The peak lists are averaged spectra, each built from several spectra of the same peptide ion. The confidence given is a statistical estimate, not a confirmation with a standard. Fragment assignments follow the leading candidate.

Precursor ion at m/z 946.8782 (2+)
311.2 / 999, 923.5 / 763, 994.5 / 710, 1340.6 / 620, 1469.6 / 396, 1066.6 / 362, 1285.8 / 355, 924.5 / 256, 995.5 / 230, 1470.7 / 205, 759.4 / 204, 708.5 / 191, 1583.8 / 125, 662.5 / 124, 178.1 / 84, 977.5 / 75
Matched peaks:
* 923.5 = y9+
* 994.5 = y10+ +A
* 1340.6 = y13+ +C(+57.02)DA
* 1469.6 = y14+ +E
* 311.2 = b2+ +FY
* 977.5 = y10-NH3+
* 924.5 = y9+ isotope
* 995.5 = y10+ isotope
* 1470.7 = y14+ isotope
Proposed sequence: FYLEC(+57.02)DAASEGSDDADK (0.90)

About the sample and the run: Source organism: Zea mays. Fragmentation by HCD. Low-resolution MS/MS; allow 0.5 m/z on fragment masses.